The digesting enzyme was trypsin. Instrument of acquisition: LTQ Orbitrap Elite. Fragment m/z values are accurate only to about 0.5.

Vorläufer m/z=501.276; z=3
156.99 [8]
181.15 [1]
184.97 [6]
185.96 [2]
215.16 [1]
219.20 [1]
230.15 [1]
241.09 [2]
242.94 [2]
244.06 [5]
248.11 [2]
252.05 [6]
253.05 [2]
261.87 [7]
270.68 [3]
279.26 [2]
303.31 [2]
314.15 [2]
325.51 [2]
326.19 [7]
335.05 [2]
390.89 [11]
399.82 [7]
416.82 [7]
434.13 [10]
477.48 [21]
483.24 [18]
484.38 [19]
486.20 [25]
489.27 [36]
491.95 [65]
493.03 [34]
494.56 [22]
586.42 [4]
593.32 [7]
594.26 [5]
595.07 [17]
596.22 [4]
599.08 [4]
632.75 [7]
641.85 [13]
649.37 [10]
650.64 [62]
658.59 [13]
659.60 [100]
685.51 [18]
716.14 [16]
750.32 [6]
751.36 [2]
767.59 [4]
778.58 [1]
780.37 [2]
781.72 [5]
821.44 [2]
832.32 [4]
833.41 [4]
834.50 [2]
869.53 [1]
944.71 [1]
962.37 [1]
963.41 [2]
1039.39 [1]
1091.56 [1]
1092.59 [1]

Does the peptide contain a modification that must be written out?
Yes, the peptide is modified: a SILAC label on K4, a SILAC label on K10 and a SILAC label on K12.

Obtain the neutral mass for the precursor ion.
Using (m/z − 1.00728) × 3, the mass is 1500.806 Da.

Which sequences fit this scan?
1. ALEK(+4.03)EEEEEK(+4.03)QK(+4.03) [very strong]

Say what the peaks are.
{"156.99": "a2", "184.97": "b2", "270.68": "y4^2", "279.26": "y2", "390.89": "y6-H2O^2 or y9-H2O^3", "399.82": "y6^2", "434.13": "y10-H2O^3", "595.07": "y9^2", "650.64": "y10-H2O^2", "659.60": "y10^2", "716.14": "y11^2", "833.41": "b7", "834.50": "b7 iso1", "1091.56": "b9"}

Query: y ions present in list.
y2, y4, y6, y9, y10 and y11.